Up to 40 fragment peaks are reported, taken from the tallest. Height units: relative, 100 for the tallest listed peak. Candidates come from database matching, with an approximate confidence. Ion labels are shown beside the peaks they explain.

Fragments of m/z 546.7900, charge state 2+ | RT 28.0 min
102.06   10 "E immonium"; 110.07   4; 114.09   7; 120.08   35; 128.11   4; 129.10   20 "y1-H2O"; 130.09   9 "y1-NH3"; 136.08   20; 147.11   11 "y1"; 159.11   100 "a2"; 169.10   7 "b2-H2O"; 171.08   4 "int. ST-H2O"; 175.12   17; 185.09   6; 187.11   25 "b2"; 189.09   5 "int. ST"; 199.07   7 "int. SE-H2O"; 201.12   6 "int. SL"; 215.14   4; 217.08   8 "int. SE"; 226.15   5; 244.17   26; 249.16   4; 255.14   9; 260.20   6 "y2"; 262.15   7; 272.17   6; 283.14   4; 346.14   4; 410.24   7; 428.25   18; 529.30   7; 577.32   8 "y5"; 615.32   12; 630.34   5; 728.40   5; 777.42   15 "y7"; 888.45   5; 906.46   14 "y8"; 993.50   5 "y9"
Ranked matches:
#1 VSESLSTELK: very strong, 99%
Mods: none; Elemental formula: C46H81N11O19; Mass error: -5.1 ppm; Intensity explained: 54%; Observed mass: 1091.565 Da

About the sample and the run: Biological source: Phaeodactylum tricornutum. Sample conditions: strain: Pt1 CCMP2561; material: cells; time: 7 days. Protein digestion was performed with trypsin. The instrument in this experiment was Q Exactive HF; ions were fragmented by HCD.